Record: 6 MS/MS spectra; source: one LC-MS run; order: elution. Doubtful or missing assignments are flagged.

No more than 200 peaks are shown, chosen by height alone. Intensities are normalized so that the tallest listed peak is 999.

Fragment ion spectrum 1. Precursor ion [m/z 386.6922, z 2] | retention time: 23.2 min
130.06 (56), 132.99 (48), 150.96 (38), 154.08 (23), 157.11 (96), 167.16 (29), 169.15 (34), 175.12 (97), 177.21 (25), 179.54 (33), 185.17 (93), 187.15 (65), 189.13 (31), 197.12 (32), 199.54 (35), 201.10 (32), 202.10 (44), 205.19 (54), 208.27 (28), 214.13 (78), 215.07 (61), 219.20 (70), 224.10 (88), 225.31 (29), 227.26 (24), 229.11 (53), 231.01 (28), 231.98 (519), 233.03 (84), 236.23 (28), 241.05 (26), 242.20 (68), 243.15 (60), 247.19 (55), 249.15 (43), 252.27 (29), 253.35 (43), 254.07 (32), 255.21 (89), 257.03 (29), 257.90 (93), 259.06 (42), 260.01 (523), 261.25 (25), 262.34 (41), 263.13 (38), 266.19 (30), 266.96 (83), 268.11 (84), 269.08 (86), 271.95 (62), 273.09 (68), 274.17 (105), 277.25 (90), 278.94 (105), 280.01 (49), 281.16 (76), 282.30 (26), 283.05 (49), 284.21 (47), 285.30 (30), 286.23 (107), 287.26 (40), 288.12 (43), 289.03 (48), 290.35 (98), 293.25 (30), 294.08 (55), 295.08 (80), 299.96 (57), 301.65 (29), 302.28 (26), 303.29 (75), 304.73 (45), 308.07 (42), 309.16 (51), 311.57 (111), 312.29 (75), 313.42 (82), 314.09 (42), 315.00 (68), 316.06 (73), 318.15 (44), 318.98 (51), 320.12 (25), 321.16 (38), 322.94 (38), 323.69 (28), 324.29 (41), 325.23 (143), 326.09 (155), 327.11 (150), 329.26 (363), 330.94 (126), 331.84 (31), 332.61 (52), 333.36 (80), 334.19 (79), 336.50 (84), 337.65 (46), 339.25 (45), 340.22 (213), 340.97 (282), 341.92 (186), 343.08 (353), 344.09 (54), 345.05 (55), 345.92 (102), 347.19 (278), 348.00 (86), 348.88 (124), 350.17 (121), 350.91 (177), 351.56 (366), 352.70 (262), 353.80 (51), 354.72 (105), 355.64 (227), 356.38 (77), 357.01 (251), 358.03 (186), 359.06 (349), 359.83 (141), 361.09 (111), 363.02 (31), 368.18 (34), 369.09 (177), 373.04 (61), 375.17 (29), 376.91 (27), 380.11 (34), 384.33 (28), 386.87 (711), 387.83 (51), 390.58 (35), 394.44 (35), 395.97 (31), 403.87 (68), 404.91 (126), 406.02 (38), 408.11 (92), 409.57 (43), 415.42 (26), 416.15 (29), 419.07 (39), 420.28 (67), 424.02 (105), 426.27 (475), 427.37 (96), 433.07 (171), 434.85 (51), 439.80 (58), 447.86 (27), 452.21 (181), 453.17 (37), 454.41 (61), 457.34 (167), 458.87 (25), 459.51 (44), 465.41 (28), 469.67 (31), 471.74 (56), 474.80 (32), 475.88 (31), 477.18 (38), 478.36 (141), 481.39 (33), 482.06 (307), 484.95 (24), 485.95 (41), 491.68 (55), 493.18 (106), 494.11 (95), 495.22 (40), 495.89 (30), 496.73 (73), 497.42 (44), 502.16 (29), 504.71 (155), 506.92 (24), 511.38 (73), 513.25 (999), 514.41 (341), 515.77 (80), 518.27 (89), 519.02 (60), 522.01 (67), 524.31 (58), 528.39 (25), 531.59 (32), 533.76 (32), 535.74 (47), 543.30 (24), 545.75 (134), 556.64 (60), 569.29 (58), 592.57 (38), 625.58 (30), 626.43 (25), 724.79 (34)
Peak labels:
* 157.11 = y1-H2O
* 175.12 = y1
* 231.98 = y2 or a2
* 260.01 = b2
* 329.26 = y3
* 347.19 = b3
* 426.27 = y4
* 427.37 = y4 M+1
* 513.25 = y5
* 514.41 = y5 M+1
Candidate: C(cam)VSPPGR, 95%
Mods: carbamidomethylation on C1 | Bonds covered: 4 of 6 | Specificity: one end was not made by the enzyme

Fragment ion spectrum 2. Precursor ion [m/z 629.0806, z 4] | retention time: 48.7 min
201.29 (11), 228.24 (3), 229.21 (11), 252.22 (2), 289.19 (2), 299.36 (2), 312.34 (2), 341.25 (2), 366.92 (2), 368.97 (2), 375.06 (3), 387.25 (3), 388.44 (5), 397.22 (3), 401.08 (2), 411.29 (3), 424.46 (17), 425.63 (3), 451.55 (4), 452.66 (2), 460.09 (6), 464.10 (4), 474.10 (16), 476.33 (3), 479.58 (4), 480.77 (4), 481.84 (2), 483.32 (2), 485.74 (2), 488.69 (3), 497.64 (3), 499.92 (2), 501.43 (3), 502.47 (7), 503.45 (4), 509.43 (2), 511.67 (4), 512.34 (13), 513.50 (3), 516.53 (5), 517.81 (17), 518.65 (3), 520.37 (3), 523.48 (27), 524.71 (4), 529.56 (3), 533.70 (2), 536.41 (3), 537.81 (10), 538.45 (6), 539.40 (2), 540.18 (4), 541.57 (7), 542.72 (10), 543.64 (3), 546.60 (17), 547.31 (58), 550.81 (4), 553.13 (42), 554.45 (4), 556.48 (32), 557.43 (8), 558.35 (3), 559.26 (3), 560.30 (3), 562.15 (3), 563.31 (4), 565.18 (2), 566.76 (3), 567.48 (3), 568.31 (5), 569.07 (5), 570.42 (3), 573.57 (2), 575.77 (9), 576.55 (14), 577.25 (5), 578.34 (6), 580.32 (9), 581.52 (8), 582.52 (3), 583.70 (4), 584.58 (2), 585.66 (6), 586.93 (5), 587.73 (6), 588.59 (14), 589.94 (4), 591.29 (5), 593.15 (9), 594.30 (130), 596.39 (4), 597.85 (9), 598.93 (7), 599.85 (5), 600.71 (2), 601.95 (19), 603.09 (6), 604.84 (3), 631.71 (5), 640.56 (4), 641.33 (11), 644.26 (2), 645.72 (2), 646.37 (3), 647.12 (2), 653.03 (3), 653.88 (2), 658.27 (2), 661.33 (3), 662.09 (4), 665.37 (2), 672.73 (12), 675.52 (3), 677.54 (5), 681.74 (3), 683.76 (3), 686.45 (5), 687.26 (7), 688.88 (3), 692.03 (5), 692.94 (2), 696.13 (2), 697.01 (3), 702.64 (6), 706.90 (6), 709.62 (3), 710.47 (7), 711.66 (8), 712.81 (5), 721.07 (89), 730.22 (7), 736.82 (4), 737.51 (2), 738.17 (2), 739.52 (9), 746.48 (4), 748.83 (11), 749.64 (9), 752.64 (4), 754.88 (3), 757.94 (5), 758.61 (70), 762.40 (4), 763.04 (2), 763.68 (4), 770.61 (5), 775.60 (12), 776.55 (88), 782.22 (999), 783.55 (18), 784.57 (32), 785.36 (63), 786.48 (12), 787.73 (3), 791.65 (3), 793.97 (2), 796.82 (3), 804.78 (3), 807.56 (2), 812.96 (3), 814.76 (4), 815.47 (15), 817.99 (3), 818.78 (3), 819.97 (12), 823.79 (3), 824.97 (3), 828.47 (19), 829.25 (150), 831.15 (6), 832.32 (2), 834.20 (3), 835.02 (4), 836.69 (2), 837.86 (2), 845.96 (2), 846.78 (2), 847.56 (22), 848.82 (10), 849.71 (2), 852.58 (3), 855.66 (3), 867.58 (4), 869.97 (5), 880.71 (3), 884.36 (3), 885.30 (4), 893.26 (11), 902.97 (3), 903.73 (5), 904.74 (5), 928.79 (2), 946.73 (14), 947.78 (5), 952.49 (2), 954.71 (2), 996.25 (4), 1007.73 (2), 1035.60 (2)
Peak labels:
* 523.48 = y13+++
* 556.48 = y14+++
* 594.30 = y5-NH3
* 758.61 = b8-H2O
* 776.55 = b8
* 782.22 = b15++
* 784.57 = y13++
* 847.56 = b9
Candidate: (cam)-AVAGSHPVAVQC(cam)QEAQLVVTVHR, 20%; AVAGSH(cam)PVAVQC(cam)QEAQLVVTVHR, 15%
Same sequence; the site is what is uncertain.

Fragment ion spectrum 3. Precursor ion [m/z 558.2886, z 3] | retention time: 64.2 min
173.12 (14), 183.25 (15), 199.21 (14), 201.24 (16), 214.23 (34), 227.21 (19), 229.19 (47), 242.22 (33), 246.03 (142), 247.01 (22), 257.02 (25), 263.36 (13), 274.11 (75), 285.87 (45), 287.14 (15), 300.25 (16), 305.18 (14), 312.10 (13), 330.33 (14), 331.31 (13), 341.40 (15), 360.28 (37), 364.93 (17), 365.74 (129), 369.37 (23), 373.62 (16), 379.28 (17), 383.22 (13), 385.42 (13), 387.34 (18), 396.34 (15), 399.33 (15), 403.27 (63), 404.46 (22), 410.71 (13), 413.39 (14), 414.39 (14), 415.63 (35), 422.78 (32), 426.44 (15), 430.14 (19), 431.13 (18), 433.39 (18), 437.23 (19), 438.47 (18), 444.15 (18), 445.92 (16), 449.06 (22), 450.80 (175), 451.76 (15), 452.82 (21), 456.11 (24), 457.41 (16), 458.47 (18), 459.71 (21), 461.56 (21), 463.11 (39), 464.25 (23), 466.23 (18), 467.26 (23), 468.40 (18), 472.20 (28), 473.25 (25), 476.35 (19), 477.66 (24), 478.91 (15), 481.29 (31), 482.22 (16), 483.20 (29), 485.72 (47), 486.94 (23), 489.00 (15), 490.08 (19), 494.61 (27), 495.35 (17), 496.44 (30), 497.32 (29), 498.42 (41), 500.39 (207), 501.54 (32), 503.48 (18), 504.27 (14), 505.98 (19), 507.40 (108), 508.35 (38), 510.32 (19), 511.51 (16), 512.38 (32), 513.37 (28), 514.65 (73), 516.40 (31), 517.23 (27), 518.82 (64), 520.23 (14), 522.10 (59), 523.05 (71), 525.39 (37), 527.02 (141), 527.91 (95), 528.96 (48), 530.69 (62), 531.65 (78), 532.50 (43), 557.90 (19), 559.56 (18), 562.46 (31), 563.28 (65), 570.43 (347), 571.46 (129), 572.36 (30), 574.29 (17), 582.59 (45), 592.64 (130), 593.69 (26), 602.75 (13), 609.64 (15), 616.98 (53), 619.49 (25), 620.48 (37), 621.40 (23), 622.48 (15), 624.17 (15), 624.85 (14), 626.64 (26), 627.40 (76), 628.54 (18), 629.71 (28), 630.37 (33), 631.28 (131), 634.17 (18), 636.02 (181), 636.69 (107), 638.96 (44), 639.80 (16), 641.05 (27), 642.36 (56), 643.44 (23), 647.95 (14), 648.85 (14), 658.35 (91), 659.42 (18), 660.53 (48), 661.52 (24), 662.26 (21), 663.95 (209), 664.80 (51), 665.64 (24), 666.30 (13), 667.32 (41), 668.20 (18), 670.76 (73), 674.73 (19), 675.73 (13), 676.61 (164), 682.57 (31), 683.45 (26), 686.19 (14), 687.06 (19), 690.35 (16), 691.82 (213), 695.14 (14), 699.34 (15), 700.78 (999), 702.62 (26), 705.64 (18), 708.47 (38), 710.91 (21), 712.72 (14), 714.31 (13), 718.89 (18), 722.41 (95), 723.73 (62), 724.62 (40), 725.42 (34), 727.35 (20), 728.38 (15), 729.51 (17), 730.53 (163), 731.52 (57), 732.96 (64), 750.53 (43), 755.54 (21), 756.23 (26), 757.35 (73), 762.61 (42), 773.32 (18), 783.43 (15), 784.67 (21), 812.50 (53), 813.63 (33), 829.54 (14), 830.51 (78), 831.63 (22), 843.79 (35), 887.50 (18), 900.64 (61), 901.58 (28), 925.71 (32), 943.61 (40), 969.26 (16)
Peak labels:
* 274.11 = b2
* 360.28 = y2
* 365.74 = y5++
* 403.27 = b3
* 404.46 = b3 M+1
* 450.80 = y7++
* 507.40 = y8++
* 570.43 = y4
* 636.02 = y10++
* 700.78 = y11++
* 730.53 = y5
* 731.52 = y5 M+1
* 830.51 = b7
* 831.63 = b7 M+1
* 900.64 = y7
* 901.58 = y7 M+1
* 943.61 = b8
Candidate: C(cam)LEEQLGLC(cam)PLK(cam)R, 70%

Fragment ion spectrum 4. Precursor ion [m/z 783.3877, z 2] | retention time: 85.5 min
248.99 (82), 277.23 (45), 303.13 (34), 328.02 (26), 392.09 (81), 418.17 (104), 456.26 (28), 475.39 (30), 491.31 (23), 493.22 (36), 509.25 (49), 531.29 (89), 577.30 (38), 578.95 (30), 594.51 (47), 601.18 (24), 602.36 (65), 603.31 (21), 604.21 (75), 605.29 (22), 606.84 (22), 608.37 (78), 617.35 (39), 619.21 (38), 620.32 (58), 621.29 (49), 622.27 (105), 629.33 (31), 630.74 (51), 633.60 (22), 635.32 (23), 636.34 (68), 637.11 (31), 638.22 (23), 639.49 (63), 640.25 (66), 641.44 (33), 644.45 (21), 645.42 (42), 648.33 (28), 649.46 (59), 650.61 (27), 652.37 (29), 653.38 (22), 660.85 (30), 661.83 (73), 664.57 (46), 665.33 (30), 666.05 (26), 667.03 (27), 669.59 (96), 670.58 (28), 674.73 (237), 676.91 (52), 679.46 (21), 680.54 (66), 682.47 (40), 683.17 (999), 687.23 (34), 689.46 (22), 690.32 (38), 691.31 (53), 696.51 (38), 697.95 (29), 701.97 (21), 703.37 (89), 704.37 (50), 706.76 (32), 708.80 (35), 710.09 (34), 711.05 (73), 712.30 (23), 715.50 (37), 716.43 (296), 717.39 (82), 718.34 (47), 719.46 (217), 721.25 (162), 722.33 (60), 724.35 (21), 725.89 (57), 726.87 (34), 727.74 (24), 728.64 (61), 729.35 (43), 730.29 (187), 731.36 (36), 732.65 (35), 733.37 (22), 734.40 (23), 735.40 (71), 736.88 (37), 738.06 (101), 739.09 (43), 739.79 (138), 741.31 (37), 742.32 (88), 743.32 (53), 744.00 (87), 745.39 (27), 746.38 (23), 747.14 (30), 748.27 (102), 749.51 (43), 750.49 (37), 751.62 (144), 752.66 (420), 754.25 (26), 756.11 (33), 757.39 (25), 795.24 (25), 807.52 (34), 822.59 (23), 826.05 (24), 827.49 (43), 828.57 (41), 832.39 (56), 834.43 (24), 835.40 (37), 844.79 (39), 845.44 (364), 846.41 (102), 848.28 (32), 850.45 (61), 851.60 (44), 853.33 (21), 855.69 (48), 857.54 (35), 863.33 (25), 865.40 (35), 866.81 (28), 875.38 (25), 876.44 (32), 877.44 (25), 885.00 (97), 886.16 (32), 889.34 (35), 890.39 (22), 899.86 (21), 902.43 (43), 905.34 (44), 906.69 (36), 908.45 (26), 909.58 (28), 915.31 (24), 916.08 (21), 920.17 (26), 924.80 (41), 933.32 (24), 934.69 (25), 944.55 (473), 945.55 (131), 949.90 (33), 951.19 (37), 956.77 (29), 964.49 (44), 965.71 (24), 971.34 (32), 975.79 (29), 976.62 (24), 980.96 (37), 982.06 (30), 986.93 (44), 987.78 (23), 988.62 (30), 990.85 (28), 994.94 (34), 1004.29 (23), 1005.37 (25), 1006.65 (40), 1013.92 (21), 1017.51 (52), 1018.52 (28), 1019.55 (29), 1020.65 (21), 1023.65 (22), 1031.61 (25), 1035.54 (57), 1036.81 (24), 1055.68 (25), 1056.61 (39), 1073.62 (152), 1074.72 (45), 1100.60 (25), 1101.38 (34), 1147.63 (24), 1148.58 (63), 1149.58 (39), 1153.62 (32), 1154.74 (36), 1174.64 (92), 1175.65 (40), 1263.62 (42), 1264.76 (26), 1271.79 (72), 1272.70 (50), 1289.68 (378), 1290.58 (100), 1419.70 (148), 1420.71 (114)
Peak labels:
* 277.23 = b2
* 392.09 = b3
* 418.17 = y4
* 493.22 = b4
* 531.29 = y5
* 602.36 = y6
* 603.31 = y6 M+1
* 622.27 = b5
* 703.37 = b6-H2O
* 704.37 = b6-H2O M+1
* 716.43 = y7
* 717.39 = y7 M+1
* 721.25 = b6
* 722.33 = b6 M+1
* 827.49 = y8-H2O
* 832.39 = b7-H2O
* 845.44 = y8
* 846.41 = y8 M+1
* 850.45 = b7
* 944.55 = y9
* 945.55 = y9 M+1
* 964.49 = b8
* 1017.51 = b9-H2O
* 1035.54 = b9
* 1073.62 = y10
* 1074.72 = y10 M+1
* 1148.58 = b10
* 1149.58 = b10 M+1
* 1174.64 = y11
* 1175.65 = y11 M+1
* 1263.62 = b11
* 1264.76 = b11 M+1
* 1289.68 = y12
* 1290.58 = y12 M+1
* 1419.70 = b13
* 1420.71 = b13 M+1
Candidate: YIDTEVENAIN(deam)GVK, 98%
Mods: deamidation on N11 | Bonds covered: 11 of 13

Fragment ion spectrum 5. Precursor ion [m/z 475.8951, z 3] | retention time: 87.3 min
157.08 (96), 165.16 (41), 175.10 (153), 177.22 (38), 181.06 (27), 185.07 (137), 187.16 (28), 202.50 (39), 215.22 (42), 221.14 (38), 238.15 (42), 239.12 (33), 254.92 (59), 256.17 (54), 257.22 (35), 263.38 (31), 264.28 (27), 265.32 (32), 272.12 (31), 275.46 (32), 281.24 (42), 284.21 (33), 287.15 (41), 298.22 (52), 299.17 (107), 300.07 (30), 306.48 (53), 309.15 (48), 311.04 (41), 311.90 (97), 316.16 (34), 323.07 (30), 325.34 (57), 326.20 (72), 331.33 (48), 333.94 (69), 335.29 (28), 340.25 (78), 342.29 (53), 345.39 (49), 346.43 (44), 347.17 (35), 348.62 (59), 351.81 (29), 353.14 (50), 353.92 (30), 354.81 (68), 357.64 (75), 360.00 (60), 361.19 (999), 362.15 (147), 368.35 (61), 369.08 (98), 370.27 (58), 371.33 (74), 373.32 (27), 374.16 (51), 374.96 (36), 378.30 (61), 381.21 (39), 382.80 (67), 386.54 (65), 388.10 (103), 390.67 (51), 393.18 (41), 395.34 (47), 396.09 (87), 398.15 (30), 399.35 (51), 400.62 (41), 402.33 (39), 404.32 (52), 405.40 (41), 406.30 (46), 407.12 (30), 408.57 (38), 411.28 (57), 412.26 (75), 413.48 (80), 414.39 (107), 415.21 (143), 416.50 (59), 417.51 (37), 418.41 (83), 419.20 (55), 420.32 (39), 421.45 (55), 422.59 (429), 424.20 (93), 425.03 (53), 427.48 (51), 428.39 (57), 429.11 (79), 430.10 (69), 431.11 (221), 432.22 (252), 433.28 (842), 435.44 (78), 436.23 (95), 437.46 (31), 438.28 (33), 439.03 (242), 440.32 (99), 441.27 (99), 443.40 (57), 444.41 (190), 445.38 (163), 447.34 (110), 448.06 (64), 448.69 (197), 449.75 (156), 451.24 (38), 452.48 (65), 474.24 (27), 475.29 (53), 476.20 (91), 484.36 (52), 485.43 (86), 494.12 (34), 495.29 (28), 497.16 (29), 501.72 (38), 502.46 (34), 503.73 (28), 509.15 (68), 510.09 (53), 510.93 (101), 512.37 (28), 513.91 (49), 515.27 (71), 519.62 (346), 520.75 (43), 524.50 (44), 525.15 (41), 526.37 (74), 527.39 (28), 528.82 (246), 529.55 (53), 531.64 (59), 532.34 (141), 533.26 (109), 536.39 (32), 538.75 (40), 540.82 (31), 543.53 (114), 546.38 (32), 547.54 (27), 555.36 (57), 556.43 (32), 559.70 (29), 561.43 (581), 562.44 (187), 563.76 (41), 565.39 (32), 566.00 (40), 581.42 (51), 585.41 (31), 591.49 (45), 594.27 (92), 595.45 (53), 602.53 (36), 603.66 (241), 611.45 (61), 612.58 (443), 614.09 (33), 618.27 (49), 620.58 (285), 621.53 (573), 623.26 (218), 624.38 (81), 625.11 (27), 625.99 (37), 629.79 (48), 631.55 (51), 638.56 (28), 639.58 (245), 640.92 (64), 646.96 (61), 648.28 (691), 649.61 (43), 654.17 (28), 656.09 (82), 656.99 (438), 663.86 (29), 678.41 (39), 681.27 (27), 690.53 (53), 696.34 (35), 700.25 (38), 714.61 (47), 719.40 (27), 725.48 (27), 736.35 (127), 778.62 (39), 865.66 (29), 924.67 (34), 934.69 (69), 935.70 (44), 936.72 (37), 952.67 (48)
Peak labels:
* 157.08 = a2 or y1-H2O
* 175.10 = y1
* 185.07 = b2
* 299.17 = b3
* 361.19 = y2
* 362.15 = y2 M+1
* 424.20 = b8-H2O++
* 433.28 = b8++
* 528.82 = y8++
* 561.43 = y4
* 562.44 = y4 M+1
* 621.53 = y10++
* 623.26 = b6
* 624.38 = b6 M+1
* 656.99 = y11++
* 736.35 = b7
Candidate: IANADNLESIWR plus an aluminium ion in place of three protons (+23.958 Da), site not determined, 90%

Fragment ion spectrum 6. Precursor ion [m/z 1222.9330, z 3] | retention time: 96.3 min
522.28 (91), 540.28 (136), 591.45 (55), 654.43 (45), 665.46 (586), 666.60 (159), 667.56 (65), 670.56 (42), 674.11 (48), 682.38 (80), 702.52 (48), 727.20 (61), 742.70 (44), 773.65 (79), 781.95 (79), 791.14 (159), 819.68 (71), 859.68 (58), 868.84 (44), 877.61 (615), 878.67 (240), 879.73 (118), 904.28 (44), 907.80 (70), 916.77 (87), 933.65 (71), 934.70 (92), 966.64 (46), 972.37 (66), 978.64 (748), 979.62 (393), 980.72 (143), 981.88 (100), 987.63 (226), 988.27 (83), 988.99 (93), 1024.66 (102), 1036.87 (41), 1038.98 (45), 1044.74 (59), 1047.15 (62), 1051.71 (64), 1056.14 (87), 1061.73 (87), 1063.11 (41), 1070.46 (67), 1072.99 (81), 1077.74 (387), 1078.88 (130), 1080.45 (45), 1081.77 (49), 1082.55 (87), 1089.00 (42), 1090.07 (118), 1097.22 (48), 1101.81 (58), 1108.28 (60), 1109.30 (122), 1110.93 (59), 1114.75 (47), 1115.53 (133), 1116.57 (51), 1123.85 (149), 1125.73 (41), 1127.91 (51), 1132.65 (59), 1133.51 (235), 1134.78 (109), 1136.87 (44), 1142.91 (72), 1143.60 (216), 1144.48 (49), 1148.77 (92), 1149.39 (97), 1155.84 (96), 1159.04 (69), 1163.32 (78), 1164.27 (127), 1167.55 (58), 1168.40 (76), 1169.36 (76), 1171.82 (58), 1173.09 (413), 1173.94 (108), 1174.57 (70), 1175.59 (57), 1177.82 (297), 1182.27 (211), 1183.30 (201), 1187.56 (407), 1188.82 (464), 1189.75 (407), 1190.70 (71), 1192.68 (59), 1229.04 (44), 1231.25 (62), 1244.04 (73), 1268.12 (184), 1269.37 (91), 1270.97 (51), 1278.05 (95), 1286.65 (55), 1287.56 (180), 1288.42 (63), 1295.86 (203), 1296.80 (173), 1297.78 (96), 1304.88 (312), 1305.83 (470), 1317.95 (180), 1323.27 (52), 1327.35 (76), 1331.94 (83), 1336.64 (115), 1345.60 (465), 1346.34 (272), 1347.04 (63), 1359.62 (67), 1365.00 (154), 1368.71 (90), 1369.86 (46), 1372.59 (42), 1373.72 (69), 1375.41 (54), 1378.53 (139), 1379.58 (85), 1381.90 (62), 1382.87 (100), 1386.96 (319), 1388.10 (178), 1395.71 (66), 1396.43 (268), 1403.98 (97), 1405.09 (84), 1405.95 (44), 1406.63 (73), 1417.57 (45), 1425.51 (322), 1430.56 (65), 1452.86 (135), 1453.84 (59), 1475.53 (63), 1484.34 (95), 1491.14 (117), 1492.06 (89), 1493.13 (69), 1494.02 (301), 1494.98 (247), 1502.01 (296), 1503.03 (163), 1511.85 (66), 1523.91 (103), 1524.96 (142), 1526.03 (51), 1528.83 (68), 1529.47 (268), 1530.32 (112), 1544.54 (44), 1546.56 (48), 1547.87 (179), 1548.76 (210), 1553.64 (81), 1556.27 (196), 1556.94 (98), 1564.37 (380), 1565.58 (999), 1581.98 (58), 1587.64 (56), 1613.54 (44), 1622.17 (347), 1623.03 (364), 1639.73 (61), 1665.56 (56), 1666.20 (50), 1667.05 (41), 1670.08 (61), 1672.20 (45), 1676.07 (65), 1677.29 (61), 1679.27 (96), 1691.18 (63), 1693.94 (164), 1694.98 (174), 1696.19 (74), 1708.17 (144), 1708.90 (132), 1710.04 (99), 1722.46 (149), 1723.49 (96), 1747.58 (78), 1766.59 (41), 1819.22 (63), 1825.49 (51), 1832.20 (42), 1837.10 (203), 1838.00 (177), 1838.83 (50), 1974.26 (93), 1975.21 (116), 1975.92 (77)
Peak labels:
* 540.28 = b5
* 665.46 = y5
* 666.60 = y5 M+1
* 682.38 = b7
* 791.14 = b16++
* 877.61 = y7
* 878.67 = y7 M+1
* 933.65 = b9
* 978.64 = y8
* 979.62 = y8 M+1
* 987.63 = y17++
* 1072.99 = y19++ or b31+++
* 1077.74 = y9
* 1078.88 = y9 M+1
* 1108.28 = y20++
* 1132.65 = b22++
* 1143.60 = y21++
* 1182.27 = b23++
* 1295.86 = b25++
* 1304.88 = y11
* 1345.60 = b26++
* 1381.90 = b13
* 1386.96 = b27-H2O++ or y12-NH3
* 1403.98 = y12
* 1405.09 = y12 M+1
* 1452.86 = b14
* 1453.84 = b14 M+1
* 1502.01 = b29++
* 1523.91 = b15
* 1528.83 = y28++
* 1547.87 = y14
* 1548.76 = y14 M+1
* 1564.37 = y29++
* 1622.17 = y30++
* 1665.56 = b32++
* 1693.94 = b17
* 1694.98 = b17 M+1
* 1837.10 = y16
* 1838.00 = y16 M+1
Candidate: HSSLN(deam)AAHNTVTFAAGLHEC(cam)GSVVQVTPDTLIYR, 65%; HSSLNAAHN(deam)TVTFAAGLHEC(cam)GSVVQVTPDTLIYR, 25%
Same sequence; the site is what is uncertain.

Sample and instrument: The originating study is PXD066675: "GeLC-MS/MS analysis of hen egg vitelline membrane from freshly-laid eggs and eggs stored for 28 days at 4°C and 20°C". The sample comes from Gallus gallus. The study asks how the proteome of the hen egg vitelline membrane changes during 28 days of egg storage at 4 °C and at 20 °C. Membranes from freshly laid eggs and from stored eggs were pooled (six pools of four eggs per condition) and analysed by label-free GeLC-MS/MS in technical triplicate. Conditions of this sample: strain: Lohmann Tradition laying hens; material: egg vitelline membrane; time: 28 days storage; treatment: storage at 20 °C. Digested with trypsin. The mass spectrometer used for acquisition was LTQ Orbitrap Velos. Fragments were measured at unit resolution, so match them within 0.5 m/z.